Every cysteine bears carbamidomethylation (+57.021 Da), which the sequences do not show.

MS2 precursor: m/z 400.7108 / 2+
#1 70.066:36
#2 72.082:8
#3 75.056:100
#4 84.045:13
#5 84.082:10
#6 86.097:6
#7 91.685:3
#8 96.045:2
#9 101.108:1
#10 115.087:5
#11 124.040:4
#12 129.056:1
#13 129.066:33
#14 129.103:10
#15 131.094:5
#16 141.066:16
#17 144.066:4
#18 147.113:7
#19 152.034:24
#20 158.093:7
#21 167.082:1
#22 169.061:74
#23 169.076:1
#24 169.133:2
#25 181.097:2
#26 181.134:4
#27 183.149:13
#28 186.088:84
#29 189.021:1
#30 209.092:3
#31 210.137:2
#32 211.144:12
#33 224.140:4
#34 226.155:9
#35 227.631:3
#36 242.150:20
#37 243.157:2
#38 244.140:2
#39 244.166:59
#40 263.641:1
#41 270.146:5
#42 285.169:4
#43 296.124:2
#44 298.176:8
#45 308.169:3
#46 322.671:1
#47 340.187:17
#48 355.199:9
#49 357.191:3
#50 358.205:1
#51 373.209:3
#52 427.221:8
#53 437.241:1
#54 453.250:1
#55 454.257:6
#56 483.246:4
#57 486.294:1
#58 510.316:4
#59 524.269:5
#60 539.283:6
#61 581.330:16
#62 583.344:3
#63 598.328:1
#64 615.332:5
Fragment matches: y(1) (147.113); y(2) (244.166); y(3) (373.209); y(4) (486.294); y(5) (615.332); y(5)^2+ (308.169); b(2) (129.066); b(3) (186.088); y(1)-H2O (129.103); y(2)-H2O (226.155); y(3)-H2O (355.199); a(3) (158.093); internal LEP (340.187); imm(P) (70.066); imm(E-H2O) (84.045); imm(K-NH3) (84.082); imm(L/I) (86.097); imm(K) (101.108)
ID: AGGELEPK
Probability: 99%
Mods: none; Molecular formula: C34H57N9O13; Monoisotopic mass: 799.4076 Da; Error: -0.7 ppm; Intensity explained: 44%; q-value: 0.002; Protein match: Signal transducer and activator of transcription 6 (STAT6, P42226); Protein positions: 245-252

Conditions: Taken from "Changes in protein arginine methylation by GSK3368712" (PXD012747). Species sampled: Homo sapiens. The peptides come from proteins digested with trypsin. Acquired with HCD fragmentation.